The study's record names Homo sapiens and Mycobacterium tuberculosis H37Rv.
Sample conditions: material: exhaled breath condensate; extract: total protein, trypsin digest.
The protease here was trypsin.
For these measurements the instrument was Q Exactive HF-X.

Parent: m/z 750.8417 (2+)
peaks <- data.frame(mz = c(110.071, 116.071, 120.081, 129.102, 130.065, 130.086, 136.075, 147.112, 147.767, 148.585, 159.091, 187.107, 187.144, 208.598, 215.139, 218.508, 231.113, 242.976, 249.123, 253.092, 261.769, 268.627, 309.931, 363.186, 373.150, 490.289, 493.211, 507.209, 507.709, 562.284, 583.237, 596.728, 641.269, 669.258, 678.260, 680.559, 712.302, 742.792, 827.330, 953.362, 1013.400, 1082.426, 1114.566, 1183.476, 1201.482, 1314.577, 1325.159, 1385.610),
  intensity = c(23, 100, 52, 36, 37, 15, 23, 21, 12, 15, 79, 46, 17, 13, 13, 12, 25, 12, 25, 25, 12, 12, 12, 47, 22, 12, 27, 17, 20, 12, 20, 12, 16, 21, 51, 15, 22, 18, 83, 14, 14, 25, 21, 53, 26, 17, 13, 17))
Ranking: {"HDPSGFADWSTLAP": "99%"}
Mods: none; Molecular formula: C68H93N17O22; Theoretical neutral mass: 1499.6681 Da; Precursor mass error: +0.5 ppm; Bonds covered: 8 of 13; Protein's organism: Mycobacterium tuberculosis; Measured neutral mass: 1499.669 Da
Annotation:
| m/z | ion |
|---|---|
| 116.071 | y1 |
| 187.107 | y2 |
| 253.092 | b2 |
| 641.269 | b6 |
| 712.302 | b7 |
| 827.330 | b8 |
| 1013.400 | b9 |
| 507.209 | b9++ |
| 1201.482 | b11 |
| 1314.577 | b12 |
| 1385.610 | b13 |
| 1082.426 | b10-H2O |
| 1183.476 | b11-H2O |
| 187.144 | internal TL-CO |
| 215.139 | internal TL |
| 373.150 | internal ADW |
| 110.071 | imm. H |
| 120.081 | imm. F |
| 159.091 | imm. W |
| 507.709 | b9++ isotope |